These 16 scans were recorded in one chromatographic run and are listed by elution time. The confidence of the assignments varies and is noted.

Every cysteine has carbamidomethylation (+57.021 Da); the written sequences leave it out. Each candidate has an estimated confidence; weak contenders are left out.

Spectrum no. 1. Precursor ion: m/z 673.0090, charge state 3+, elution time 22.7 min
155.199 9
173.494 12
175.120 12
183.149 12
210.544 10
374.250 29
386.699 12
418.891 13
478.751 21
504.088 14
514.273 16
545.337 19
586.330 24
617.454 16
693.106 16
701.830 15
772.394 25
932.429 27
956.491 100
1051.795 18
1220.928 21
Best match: SRIDTQACKPLCPDKAR isolated at M+1
Confidence: very likely, 90%
Next best: none in contention
From protein: Alpha-2-HS-glycoprotein 1 (ahsg1, A0A1S3KKE9)
Observed mass: 2016.005 Da (M+1 peak)
Labelled peaks: y1 (175.120), y3 (374.250), y5 (586.330), y8 (956.491), y8++ (478.751), b7 (772.394), b7++ (386.699), b8 (932.429)

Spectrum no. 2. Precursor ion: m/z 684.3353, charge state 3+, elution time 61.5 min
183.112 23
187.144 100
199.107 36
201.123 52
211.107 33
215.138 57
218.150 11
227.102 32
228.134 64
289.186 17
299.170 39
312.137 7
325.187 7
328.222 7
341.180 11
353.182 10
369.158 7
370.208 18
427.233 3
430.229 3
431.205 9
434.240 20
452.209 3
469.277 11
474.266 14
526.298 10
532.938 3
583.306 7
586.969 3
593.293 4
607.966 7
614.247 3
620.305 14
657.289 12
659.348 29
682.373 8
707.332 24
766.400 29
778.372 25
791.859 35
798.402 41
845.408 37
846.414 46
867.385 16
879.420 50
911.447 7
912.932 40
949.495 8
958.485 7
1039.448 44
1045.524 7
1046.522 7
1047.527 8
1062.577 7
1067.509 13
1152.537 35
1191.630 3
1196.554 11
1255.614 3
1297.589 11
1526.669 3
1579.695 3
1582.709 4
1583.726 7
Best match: VQAAVGPMTESLGEGQGQAAK + a sodium ion in place of a proton (+21.982 Da) (site open)
Confidence: very likely, 90%
Next best: none in contention
From protein: Apolipoprotein A-II (apoa2, A0A1S3N7Q2)
Observed mass: 2049.984 Da
Labelled peaks: y2 (218.150), y3 (289.186), y5 (474.266), y7 (659.348), y9 (845.408), y10 (958.485), y11 (1045.524), y12 (1196.554), y13 (1297.589), y16 (1582.709), y16++ (791.859), b2 (228.134), b3 (299.170), b4 (370.208), b5 (469.277), b6 (526.298), y2-NH3 (201.123), b2-NH3 (211.107), b4-NH3 (353.182), AVGP internal (325.187), y11 13C (1046.522), y11 13C2 (1047.527), y16 13C (1583.726)

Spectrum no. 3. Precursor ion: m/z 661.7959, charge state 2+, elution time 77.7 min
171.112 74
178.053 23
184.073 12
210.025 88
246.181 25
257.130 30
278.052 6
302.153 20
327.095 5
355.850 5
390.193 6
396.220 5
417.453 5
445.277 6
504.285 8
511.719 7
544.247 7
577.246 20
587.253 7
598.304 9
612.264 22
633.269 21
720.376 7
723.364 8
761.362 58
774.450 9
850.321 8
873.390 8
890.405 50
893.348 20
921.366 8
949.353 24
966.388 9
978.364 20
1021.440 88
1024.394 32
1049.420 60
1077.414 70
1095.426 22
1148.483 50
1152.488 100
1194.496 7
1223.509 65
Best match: no peptide assigned
Observed mass: 1321.577 Da

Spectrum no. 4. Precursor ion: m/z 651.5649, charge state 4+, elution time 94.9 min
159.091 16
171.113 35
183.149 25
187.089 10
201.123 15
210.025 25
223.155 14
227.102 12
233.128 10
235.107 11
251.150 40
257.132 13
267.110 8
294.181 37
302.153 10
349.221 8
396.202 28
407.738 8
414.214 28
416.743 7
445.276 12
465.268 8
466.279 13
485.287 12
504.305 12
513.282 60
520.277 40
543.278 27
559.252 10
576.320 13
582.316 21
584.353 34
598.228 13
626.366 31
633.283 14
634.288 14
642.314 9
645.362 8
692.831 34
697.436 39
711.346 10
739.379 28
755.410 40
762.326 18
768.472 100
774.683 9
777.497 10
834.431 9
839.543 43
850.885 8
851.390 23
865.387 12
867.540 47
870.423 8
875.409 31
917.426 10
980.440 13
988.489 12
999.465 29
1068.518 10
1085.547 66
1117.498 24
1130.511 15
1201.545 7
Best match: HLYVLEFSDNPGIHEAMEPEFK isolated at M+1
Confidence: near certain, 99%
Next best: none in contention
Observed mass: 2602.230 Da (M+1 peak)
Labelled peaks: y2 (294.181), y4 (520.277), y7 (851.390), y8 (980.440), y9 (1117.498), y9++ (559.252), y12++ (692.831), y15++ (850.885), b2 (251.150), b3 (414.214), b4 (513.282), b5 (626.366), b6 (755.410), b3-H2O (396.202), b10-NH3 (1201.545), a2 (223.155), a4 (485.287)

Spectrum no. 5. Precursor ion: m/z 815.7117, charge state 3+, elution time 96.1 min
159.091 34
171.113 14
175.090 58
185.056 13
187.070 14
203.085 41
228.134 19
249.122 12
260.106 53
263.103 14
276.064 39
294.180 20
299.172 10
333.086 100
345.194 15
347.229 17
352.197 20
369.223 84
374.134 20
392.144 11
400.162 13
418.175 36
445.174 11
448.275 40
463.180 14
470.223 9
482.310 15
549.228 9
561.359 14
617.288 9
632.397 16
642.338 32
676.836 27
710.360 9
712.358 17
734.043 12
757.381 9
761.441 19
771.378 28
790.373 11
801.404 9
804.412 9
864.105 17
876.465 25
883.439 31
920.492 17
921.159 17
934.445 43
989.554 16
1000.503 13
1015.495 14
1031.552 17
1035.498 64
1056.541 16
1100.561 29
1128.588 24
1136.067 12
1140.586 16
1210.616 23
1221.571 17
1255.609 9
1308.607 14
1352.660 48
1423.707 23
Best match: CDGIEFDAIAPDEKGHTFFFK isolated at M+1
Confidence: very likely, 90%
Next best: none in contention
From protein: Hemopexin (hpxb, A0A1S3MVQ2)
Observed mass: 2444.113 Da (M+1 peak)
Labelled peaks: y2 (294.180), y7 (883.439), y9 (1140.586), y10 (1255.609), y11 (1352.660), y11++ (676.836), y12 (1423.707), y12++ (712.358), y14++ (804.412), y18++ (1056.541), b2 (276.064), b3 (333.086), EFD-H2O internal (374.134), EFD internal (392.144), EFDA internal (463.180), PDEK internal (470.223)

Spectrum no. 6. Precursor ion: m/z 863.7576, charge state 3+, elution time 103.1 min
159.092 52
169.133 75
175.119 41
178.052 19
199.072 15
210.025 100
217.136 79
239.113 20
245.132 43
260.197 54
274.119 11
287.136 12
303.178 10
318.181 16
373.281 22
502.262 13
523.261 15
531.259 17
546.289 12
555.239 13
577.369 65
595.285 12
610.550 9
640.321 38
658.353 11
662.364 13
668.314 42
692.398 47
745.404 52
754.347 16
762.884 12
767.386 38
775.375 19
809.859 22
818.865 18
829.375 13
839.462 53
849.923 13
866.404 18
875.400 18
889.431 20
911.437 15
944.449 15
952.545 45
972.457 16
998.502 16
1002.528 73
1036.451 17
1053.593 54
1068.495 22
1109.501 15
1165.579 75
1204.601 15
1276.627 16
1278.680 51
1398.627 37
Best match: LMANTHVWDSENHTIFN[Deamidated]GFLLK isolated at M+1
Confidence: very likely, 90%
Next best: none in contention
Observed mass: 2588.251 Da (M+1 peak)
Labelled peaks: y2 (260.197), y3 (373.281), y5 (577.369), y6 (692.398), y7 (839.462), y8 (952.545), y9 (1053.593), y15++ (911.437), b2 (245.132), b5 (531.259), b6 (668.314), b7 (767.386), b9 (1068.495), b12 (1398.627), b14++ (818.865), b15++ (875.400), b14-H2O++ (809.859), b15-H2O++ (866.404), a2 (217.136), a6 (640.321), TH internal (239.113), ANT internal (287.136), GFL internal (318.181), imm. W (159.092)

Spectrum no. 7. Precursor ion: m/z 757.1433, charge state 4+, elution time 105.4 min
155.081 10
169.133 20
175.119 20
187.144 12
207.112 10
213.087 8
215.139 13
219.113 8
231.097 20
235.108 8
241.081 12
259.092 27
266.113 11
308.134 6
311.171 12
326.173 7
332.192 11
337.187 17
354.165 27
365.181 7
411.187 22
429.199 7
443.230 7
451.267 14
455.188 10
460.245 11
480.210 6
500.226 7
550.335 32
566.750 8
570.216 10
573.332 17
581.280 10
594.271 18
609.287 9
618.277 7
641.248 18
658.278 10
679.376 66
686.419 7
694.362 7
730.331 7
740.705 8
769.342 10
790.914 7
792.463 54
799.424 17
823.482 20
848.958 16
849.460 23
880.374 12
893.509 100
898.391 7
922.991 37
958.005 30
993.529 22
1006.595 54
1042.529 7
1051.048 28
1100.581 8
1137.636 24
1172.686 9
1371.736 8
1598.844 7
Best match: EELGIEGPVN[Deamidated]AAFVCAGHHIVHIIQGQK isolated at M+1
Confidence: likely, 75%
Next best: EELGIEGPVNAAFVCAGHHIVHIIQGQK isolated at M+2, long shot, 15%
From protein: Hemopexin (hpxb, A0A1S3MVQ2)
Observed mass: 3024.544 Da (M+1 peak)
Labelled peaks (first sequence): y3 (332.192), y4 (460.245), y5 (573.332), y6 (686.419), y7 (823.482), y10 (1172.686), y14++ (799.424), y15++ (848.958), y17++ (958.005), y18++ (993.529), y19++ (1051.048), y20++ (1100.581), b2 (259.092), b4 (429.199), y4-NH3 (443.230), y14-NH3++ (790.914), y19-NH3++ (1042.529), b2-H2O (241.081), b3-H2O (354.165), b4-H2O (411.187), a2 (231.097), y15++ 13C (849.460)

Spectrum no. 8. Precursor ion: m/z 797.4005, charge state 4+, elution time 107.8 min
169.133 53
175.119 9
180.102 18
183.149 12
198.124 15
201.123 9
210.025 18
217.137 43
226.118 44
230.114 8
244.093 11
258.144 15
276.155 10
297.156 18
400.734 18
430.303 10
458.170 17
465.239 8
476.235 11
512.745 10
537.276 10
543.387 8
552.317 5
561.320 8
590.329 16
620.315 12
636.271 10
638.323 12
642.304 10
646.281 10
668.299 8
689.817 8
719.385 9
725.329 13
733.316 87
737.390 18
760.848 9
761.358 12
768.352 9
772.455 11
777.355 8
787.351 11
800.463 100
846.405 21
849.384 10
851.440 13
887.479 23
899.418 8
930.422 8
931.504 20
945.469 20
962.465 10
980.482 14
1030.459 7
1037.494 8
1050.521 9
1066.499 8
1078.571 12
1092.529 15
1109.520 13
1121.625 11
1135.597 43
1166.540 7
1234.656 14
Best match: HQGTITVNEEGTEAAALTQVGFMPLSSQIR isolated at M+1
Confidence: likely, 75%
Next best: HQGTITVNEEGTEAAALTQ[Deamidated]VGFMPLSSQIR, long shot, 15%
Observed mass: 3185.573 Da (M+1 peak)
Labelled peaks (first sequence): y1 (175.119), y5 (590.329), y7 (800.463), y7++ (400.734), y8 (931.504), y9 (1078.571), y10 (1135.597), y11 (1234.656), b5 (537.276), b6 (638.323), b7 (737.390), b8 (851.440), b9 (980.482), b10 (1109.520), b11 (1166.540), b6-H2O (620.315), b7-H2O (719.385), b9-H2O (962.465), b13-H2O++ (689.817), b14-H2O++ (725.329), b15-H2O++ (760.848), b15-NH3++ (761.358)

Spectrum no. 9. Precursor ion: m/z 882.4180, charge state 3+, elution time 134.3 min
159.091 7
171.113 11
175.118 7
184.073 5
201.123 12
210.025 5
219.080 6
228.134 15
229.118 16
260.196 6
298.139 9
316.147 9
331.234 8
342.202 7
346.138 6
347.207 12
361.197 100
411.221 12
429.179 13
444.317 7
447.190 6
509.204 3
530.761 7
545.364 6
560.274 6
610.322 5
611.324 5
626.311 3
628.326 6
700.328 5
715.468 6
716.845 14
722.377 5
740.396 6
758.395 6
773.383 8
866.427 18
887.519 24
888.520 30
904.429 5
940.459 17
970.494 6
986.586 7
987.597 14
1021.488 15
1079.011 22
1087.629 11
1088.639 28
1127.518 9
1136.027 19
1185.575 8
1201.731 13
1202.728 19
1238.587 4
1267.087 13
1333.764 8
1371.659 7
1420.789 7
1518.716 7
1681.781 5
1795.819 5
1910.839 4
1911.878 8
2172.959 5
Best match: IGGFNN[Deamidated]YFWIGLSDRELEGDWR
Confidence: toss-up, 40%
Next best: none in contention
Observed mass: 2644.232 Da
Labelled peaks: y1 (175.118), y2 (361.197), y8++ (530.761), y12++ (716.845), y13++ (773.383), y14++ (866.427), y16++ (1021.488), y17++ (1079.011), y18++ (1136.027), b2 (171.113), b3 (228.134), y18-NH3++ (1127.518), LSD-H2O internal (298.139), LSD internal (316.147), imm. W (159.091)

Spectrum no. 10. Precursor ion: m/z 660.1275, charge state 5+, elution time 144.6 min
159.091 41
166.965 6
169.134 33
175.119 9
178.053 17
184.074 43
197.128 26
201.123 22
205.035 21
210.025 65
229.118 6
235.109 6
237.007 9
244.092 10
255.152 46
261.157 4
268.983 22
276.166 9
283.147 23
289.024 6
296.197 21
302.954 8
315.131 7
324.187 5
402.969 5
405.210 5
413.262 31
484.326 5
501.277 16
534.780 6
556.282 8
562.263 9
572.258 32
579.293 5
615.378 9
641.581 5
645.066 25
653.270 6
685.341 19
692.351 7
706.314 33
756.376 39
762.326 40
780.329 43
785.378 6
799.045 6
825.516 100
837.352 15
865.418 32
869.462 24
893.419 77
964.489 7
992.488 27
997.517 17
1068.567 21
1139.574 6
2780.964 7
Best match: RFEEMSIVPVVYNYWDQAAQIALHMER isolated at M+1
Confidence: very likely, 85%
Next best: none in contention
From protein: Complement C4 (LOC106573398, A0ABM3EVL7)
Observed mass: 3295.601 Da (M+1 peak)
Labelled peaks: y1 (175.119), y4 (572.258), y5 (685.341), y5+++ (229.118), y6 (756.376), y7 (869.462), y8 (997.517), y9 (1068.567), y9++ (534.780), y10 (1139.574), b4 (562.263), b6 (780.329), b7 (893.419), b8 (992.488), b6-H2O (762.326), a7 (865.418), a8 (964.489), VPV internal (296.197), DQA internal (315.131), imm. W (159.091)

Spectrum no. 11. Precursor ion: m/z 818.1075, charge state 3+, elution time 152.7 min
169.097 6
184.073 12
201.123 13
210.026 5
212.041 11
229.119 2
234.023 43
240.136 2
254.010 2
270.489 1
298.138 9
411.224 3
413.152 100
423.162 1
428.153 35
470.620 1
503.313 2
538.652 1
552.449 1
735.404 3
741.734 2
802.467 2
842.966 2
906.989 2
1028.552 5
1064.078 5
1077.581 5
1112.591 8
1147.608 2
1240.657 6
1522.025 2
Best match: DIPAEIETLTKYFQDAIEKVK isolated at M+1
Confidence: very likely, 90%
Next best: none in contention
From protein: Type-4 ice-structuring protein LS-12 (AFP4, B9EPP5)
Observed mass: 2451.301 Da (M+1 peak)
Labelled peaks: y4 (503.313), y7 (802.467), y10 (1240.657), y12++ (735.404), y15++ (906.989), y19+++ (741.734), b2 (229.119), a2 (201.123)

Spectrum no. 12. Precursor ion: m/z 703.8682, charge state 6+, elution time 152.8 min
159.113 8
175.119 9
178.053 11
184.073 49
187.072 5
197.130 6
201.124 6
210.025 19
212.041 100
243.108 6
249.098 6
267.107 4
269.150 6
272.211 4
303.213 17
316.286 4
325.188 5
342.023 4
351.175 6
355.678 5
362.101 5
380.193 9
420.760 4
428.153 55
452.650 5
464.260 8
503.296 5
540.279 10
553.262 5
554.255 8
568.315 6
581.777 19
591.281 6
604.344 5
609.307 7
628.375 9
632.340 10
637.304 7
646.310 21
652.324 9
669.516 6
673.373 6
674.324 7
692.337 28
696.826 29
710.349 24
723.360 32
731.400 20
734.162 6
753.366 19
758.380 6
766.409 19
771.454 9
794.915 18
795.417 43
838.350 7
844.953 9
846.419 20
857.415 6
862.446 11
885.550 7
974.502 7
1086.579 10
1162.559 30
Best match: EHITQTFPNINDLVKQSIFISVSVLTEGGGEMVEAEKR isolated at M+2
Confidence: likely, 80%
Next best: none in contention
Observed mass: 4217.166 Da (M+2 peak)
Labelled peaks: y1 (175.119), y2 (303.213), y4 (503.296), y5 (632.340), y6 (731.400), y7 (862.446), y10++ (553.262), y11 (1162.559), y11++ (581.777), y12++ (646.310), y13++ (696.826), y14++ (753.366), y16++ (846.419), y27+++ (974.502), b2 (267.107), b3 (380.193), b5 (609.307), b6 (710.349), b6++ (355.678), b7 (857.415), y12-H2O++ (637.304), b2-H2O (249.098), b5-H2O (591.281), b6-H2O (692.337), PNI internal (325.188), PNIND internal (554.255)

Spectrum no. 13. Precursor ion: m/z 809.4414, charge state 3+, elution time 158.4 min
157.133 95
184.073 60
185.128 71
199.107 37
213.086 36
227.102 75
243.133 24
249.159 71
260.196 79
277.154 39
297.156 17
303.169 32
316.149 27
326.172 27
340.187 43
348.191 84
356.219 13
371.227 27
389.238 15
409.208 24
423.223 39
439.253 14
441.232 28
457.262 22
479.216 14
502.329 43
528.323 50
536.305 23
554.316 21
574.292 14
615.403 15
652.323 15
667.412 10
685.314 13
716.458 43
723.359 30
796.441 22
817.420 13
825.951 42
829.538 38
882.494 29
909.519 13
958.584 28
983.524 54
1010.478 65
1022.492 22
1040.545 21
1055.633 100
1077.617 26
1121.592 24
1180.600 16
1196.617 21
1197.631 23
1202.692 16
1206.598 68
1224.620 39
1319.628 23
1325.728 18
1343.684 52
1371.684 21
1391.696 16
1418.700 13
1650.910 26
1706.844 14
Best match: ALYLSDLPDLTFPEITILEIK and a sodium ion in place of a proton (+21.982 Da), position not fixed by the fragments
Confidence: very likely, 90%
Next best: none in contention
From protein: Apolipoprotein B-100 (apoba, A0A1S3SQ44)
Observed mass: 2425.302 Da
Labelled peaks: y2 (260.196), y3 (389.238), y4 (502.329), y5 (615.403), y6 (716.458), y7 (829.538), y8 (958.584), y9 (1055.633), y9++ (528.323), y10 (1202.692), y14 (1650.910), y14++ (825.951), y15++ (882.494), y17++ (983.524), y19++ (1121.592), b2 (185.128), b3 (348.191), b9 (1010.478), b11 (1224.620), b12 (1371.684), y3-H2O (371.227), b11-H2O (1206.598), a2 (157.133), a11 (1196.617), a12 (1343.684), PE-CO internal (199.107), PE internal (227.102), EI internal (243.133), LY-CO internal (249.159), LY internal (277.154), LSD internal (316.149), DLP internal (326.172), PEI internal (340.187), ILE internal (356.219), PEIT internal (441.232), EITI internal (457.262), YLSD internal (479.216), PEITI internal (554.316)

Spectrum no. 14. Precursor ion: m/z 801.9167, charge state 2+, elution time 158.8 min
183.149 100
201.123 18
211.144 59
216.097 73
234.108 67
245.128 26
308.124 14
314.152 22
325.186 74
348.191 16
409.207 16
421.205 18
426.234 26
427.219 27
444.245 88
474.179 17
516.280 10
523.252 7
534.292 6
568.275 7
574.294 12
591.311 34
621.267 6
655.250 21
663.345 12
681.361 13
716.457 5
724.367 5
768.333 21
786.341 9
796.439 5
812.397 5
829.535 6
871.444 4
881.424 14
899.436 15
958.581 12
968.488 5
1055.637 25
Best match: ISMFSGYLLFPINT
Confidence: very likely, 90%
Next best: none in contention
From protein: Cerebellin-2 (LOC123727253, A0ABM3CYA5)
Observed mass: 1601.819 Da
Labelled peaks: y2 (234.108), y4 (444.245), y5 (591.311), b2 (201.123), b7 (786.341), b8 (899.436), y2-H2O (216.097), y4-H2O (426.234), y4-NH3 (427.219), b3-H2O (314.152), b7-H2O (768.333), b8-H2O (881.424), PI-CO internal (183.149), PI internal (211.144), FP internal (245.128), SGY internal (308.124), PIN internal (325.186), SGYL internal (421.205)

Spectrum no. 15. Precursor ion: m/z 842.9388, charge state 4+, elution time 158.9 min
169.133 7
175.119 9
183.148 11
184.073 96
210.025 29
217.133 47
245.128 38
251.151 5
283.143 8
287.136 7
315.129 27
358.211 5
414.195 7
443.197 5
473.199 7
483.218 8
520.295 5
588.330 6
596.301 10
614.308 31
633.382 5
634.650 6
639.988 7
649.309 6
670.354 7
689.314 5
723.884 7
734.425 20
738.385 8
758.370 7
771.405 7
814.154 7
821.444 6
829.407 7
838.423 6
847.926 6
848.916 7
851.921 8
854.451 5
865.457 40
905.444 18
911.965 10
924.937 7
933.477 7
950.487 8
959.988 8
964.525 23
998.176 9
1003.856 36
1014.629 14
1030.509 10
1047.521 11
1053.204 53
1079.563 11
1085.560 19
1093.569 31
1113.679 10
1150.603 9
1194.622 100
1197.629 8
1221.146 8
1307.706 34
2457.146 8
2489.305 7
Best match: IPFYDQ[Deamidated]YGVIRDVIQNHLTEVMTLLTMR isolated at M+2
Confidence: toss-up, 40%
Next best: IPFYDQYGVIRDVIQN[Deamidated]HLTEVMTLLTMR isolated at M+2, long shot, 30%; IPFYDQYGVIRDVIQNHLTEVMTLLTMR isolated at M+3, long shot, 10%; IPFYDQYGVIRDVIQ[Deamidated]NHLTEVMTLLTMR isolated at M+2, long shot, 10%
From protein: GDH/6PGL endoplasmic bifunctional protein (LOC106582765, A0A1S3P282)
Observed mass: 3367.726 Da (M+2 peak)
Labelled peaks (first sequence): y1 (175.119), y4 (520.295), y5 (633.382), y6 (734.425), y7 (865.457), y8 (964.525), y9 (1093.569), y10 (1194.622), y11 (1307.706), y18++ (1085.560), y25+++ (1003.856), b3 (358.211), b17++ (1030.509), y13-NH3++ (771.405), a2 (183.148)

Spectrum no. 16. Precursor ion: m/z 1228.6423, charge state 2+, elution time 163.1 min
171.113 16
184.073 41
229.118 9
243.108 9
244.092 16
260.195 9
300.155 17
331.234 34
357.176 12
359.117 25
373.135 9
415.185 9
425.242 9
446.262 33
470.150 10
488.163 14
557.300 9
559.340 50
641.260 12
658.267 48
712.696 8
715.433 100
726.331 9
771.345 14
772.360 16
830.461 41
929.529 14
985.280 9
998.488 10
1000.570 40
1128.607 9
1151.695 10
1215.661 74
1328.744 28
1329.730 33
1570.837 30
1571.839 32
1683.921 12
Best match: VAEDQDILNQISQAVDGVLDALK isolated at M+2
Confidence: near certain, 99%
Next best: none in contention
From protein: Apolipoprotein B-100 (apoba, A0A1S3SQ44)
Observed mass: 2455.270 Da (M+2 peak)
Labelled peaks: y2 (260.195), y3 (331.234), y4 (446.262), y5 (559.340), y7 (715.433), y8 (830.461), y9 (929.529), y10 (1000.570), y11 (1128.607), y12 (1215.661), y13 (1328.744), y15 (1570.837), y16 (1683.921), b2 (171.113), b3 (300.155), b4 (415.185), b6 (658.267), b7 (771.345), b9 (998.488), DI internal (229.118), NQ internal (243.108), DQ internal (244.092), QDI internal (357.176), DQD internal (359.117), EDQ internal (373.135), EDQD internal (488.163), y15 13C (1571.839)

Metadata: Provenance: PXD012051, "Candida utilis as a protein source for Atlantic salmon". Sample origin: Salmo salar. Sample conditions: material: blood plasma. The protein sample was treated with trypsin for digestion. Recorded on Q Exactive.